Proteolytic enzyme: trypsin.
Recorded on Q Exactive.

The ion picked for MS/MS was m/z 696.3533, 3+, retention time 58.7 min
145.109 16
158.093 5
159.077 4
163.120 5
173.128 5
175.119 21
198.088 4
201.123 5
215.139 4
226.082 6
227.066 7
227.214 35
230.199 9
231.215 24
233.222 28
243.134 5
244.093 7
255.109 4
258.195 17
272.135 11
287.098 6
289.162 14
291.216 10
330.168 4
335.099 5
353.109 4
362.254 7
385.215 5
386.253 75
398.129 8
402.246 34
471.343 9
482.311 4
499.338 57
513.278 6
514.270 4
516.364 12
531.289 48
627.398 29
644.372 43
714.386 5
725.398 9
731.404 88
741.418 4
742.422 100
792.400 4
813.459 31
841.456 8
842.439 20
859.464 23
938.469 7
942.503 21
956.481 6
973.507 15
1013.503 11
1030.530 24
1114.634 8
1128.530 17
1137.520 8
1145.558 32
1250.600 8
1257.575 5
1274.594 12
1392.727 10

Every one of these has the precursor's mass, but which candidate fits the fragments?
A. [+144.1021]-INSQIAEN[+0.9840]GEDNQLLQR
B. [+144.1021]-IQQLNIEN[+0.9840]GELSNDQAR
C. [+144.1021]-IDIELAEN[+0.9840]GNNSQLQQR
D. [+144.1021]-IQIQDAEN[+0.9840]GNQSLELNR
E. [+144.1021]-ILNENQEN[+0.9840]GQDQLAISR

D

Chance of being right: 99%
Labelled peaks:
y1	175.12
y2	289.16
y3	402.25
y4	531.29
y5	644.37
y6	731.40
y7	859.46
y8	973.51
y9	1030.53
y10	1145.56
y11	1274.59
b1	258.20
b2	386.25
b3	499.34
b4	627.40
b5	742.42
b6	813.46
b7	942.50
y1-17	158.09
y2-17	272.14
y4-18	513.28
y6-17	714.39
y7-18	841.46
y7-17	842.44
y8-17	956.48
y9-17	1013.50
y10-17	1128.53
y11-17	1257.58
b3-17	482.31
b5-17	725.40
a1	230.20
a3	471.34
internal-SL-28	173.13
internal-SL	201.12
internal-LE-28	215.14
internal-LE	243.13
internal-QD	244.09
internal-N[+0.9840]GN	287.10
internal-SLE	330.17
cleaved tag	145.11